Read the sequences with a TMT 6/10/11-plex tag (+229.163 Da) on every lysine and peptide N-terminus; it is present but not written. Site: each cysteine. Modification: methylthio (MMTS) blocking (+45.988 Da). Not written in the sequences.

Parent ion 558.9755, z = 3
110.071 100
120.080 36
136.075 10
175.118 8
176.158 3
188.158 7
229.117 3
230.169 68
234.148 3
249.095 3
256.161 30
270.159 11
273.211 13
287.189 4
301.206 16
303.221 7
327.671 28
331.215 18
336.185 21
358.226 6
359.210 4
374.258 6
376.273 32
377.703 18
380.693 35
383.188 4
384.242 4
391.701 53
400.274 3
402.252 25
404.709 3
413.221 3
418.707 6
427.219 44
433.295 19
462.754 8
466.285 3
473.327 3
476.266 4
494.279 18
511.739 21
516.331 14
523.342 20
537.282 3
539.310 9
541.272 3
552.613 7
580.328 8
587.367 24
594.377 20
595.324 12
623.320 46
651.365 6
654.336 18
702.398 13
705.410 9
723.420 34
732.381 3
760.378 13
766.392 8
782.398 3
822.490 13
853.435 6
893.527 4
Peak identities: 376.27 = y1 +K; 523.34 = y2 +F; 594.38 = y3 +A; 723.42 = y4 +E; 822.49 = y5 +V; 893.53 = y6 +A; 301.21 = b1 +A; 402.25 = b2 +T; 539.31 = b3 +H; 270.16 = b3 2+; 654.34 = b4 +D; 327.67 = b4 2+; 782.40 = b5 +Q; 391.70 = b5 2+; 853.44 = b6 +A; 427.22 = b6 2+; 541.27 = b8 2+ +VE; 705.41 = y4-H2O; 384.24 = b2-H2O; 383.19 = b5-NH3 2+; 418.71 = b6-NH3 2+; 273.21 = a1; 374.26 = a2; 229.12 = int(VE); 110.07 = imm. H; 120.08 = imm. F; 230.17 = whole tag
Best hit: ATHDQAVEAFK
Match confidence: 99%
Modified residues: only the fixed ones | Elemental formula: C69[13C]8H121N17[15N]2O22 | Mass error: -5.7 ppm | Explained intensity: 58%

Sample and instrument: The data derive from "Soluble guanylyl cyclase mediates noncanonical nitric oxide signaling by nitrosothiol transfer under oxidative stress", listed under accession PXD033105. The study covers Mus musculus and Rattus norvegicus. Cleavage enzyme: trypsin. Acquisition instrument: Q Exactive HF.